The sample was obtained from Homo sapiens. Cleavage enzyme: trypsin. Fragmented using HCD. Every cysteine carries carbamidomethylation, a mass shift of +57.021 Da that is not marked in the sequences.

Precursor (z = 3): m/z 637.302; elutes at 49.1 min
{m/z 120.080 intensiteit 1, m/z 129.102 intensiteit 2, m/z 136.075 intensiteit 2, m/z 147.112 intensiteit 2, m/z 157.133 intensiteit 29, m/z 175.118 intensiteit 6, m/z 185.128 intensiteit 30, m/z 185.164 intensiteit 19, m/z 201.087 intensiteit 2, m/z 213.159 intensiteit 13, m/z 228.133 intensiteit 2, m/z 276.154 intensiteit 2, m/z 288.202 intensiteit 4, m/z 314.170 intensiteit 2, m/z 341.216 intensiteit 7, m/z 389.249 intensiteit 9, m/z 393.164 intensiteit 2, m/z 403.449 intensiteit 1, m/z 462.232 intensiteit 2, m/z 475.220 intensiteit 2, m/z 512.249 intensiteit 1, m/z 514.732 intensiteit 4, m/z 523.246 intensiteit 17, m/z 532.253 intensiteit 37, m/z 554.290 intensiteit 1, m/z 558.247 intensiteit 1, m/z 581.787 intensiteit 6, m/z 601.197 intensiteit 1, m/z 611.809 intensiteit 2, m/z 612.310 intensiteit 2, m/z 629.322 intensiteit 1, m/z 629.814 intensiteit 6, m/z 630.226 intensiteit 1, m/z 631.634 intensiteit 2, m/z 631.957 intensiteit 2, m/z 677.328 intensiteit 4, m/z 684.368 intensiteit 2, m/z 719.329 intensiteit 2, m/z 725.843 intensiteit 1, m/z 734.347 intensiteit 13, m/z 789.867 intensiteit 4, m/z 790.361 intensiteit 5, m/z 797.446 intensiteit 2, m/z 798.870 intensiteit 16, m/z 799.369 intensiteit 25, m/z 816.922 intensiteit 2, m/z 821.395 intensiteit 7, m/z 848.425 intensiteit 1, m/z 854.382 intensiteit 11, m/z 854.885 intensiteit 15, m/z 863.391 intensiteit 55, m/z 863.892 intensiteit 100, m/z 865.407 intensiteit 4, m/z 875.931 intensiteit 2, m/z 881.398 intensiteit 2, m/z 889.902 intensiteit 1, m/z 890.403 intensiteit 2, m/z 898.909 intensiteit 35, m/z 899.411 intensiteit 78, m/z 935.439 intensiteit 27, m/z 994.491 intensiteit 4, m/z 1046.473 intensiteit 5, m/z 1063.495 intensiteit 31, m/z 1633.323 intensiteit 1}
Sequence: LAQ(deam)ENMDLFKEQWEK, probability 99%
Chemical formula: C85H128N20O28S
Monoisotopic mass: 1908.8928 Da
Bonds covered: 12 of 14
Protein's organism: Homo sapiens
Fragment ions: 120.080 imm(F); 129.102 y(1)-H2O; 147.112 y(1); 157.133 a(2); 185.128 b(2); 201.087 int AQ(deam); 276.154 y(2); 314.170 b(3); 462.232 y(3); 554.290 y(8)++; 611.809 y(9)++; 612.310 y(9)++ M+1; 631.634 precursor-NH3+++; 677.328 y(10)++; 719.329 y(5); 725.843 y(11)-NH3++; 734.347 y(11)++; 789.867 y(12)-H2O++; 790.361 y(12)-NH3++; 798.870 y(12)++; 799.369 y(12)++ M+1; 854.382 y(13)-H2O++; 854.885 y(13)-NH3++; 863.391 y(13)++; 863.892 y(13)++ M+1; 889.902 y(14)-H2O++; 890.403 y(14)-NH3++; 898.909 y(14)++; 994.491 y(7)